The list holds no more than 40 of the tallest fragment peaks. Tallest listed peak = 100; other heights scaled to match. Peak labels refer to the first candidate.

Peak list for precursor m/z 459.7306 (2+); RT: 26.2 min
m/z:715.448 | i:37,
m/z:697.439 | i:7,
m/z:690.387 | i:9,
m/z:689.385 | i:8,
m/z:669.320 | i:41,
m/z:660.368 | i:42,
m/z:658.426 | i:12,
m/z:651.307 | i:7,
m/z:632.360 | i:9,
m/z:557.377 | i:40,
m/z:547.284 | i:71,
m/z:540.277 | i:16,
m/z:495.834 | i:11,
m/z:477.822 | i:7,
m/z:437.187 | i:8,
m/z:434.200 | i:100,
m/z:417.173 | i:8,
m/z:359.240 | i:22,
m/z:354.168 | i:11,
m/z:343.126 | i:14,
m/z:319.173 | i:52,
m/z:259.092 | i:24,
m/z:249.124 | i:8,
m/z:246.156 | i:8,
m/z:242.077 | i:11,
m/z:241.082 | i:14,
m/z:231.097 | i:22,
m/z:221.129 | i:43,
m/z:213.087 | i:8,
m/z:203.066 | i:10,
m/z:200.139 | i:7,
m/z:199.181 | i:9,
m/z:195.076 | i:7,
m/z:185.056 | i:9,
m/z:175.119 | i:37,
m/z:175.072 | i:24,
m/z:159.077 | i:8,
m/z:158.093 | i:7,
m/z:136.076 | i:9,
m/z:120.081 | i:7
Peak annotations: y1+ +R 175.119; y3+ +GS 319.173; y4+ +D 434.200; y5+ +L 547.284; y6+ +L 660.368; b2+ +EE 259.092; y1-NH3+ 158.093; y4-NH3+ 417.173; b2-H2O+ 241.082; b3-H2O+ 354.168; a2+ 231.097
Suggested sequence: EELLDGSR
Estimated probability: 0.99
Other possibilities: -
Mods: none; Precursor error: +1.3 ppm; Stretches of unproven order: G6-S7
Another precursor seems to contribute: DSGTVVLAR (2+, m/z 459.26): b2+ 203.066; y2+ 246.156; y3+ 359.240; y5+ 557.377; y6+ 658.426; y7+ 715.448

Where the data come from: Sampled organism(s): Moorella thermoacetica ATCC 39073. Sample conditions: strain: ATCC 39073. Proteins were subjected to digestion with trypsin. Instrument: Orbitrap Fusion Lumos; fragmentation: HCD.